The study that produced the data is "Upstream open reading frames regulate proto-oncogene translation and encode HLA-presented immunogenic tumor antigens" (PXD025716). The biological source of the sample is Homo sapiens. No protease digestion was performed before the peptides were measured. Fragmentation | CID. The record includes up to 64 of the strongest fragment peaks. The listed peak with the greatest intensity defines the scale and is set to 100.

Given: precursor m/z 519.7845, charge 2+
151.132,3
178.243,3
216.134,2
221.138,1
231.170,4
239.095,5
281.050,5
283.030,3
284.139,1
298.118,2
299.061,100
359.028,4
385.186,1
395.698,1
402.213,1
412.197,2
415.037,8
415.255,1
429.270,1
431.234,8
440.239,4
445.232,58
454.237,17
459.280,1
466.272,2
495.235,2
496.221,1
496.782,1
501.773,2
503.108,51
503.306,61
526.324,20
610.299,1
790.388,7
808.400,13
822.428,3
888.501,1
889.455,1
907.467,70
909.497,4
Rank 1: TPWQPPTVL
Assignment confidence: confident, 99%
Chemical formula: C50H75N11O13
Calculated monoisotopic mass: 1037.5546 Da
Precursor mass error: -0.1 ppm
Bond coverage: 5 of 8
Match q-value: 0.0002
Organism: Homo sapiens
Residues the ladder does not order: T1-W3, P6-T7
Assigned peaks: 231.170 y2, 385.186 b3, 412.197 internal PWQ, 429.270 y4, 495.235 b4-H2O, 496.221 b4-NH3, 526.324 y5, 610.299 b5, 790.388 b7-H2O, 808.400 b7, 889.455 b8-H2O, 907.467 b8